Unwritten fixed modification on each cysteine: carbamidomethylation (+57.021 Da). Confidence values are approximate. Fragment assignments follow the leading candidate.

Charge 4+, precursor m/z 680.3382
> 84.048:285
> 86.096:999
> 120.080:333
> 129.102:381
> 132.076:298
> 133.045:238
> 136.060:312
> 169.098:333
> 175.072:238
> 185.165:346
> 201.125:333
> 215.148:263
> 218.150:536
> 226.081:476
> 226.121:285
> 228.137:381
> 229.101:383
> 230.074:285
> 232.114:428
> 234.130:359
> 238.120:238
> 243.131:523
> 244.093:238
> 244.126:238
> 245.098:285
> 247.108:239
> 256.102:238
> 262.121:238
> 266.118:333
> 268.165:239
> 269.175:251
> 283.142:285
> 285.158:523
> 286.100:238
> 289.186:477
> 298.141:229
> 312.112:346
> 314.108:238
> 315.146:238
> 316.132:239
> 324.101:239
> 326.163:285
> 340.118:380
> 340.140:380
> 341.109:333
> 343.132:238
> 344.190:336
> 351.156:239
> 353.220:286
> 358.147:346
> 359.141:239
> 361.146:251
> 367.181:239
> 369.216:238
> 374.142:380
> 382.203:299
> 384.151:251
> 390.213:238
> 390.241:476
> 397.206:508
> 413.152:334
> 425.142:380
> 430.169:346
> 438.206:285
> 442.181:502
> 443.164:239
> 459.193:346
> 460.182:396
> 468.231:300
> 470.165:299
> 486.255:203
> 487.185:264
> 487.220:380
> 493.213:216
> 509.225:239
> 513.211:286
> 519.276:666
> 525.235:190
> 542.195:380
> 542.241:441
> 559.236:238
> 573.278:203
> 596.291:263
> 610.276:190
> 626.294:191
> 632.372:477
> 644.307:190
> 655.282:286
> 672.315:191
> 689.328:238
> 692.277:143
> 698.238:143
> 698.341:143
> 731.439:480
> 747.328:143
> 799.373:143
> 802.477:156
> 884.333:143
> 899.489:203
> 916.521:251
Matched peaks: immonium L/I (86.096) | immonium F (120.080) | y(1)-H2O (129.102) | immonium C(cam) (133.045) | y(2)-NH3 (201.125) | y(2) (218.150) | b(2)-H2O (226.081) | b(2) (244.093) | PAV internal (268.165) | AVN internal (285.158) | y(3) (289.186) | b(3)-H2O (340.118) | b(3)-NH3 (341.109) | ALPA internal (353.220) | y(4) (390.241) | b(4)-H2O (487.185) | y(5) (519.276) | PAVNC internal (542.241) | y(6) (632.372) | b(6)-NH3 (672.315) | b(6) (689.328) | y(7) (731.439) | y(8) (802.477) | y(9)-NH3 (899.489) | y(9) (916.521)
Shortlist:
#1 ENNFALPAVNCVGTDSINAVLETAAK: strong, 90%
Mods: only the fixed ones
Chemical formula: C116H188N32O41S
Cleavages seen: 10 of 25
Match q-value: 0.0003
Protein match: Fructose-bisphosphate aldolase class 2 (fbaA, P0AB72)
Species: Escherichia coli
Neutral mass: 2717.324 Da

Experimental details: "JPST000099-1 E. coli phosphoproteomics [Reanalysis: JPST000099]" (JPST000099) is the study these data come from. The specimen is from Escherichia coli. Sample details: extract: phosphopeptide enrichment. Peptides were produced with trypsin as the protease. Spectra from TripleTOF 5600.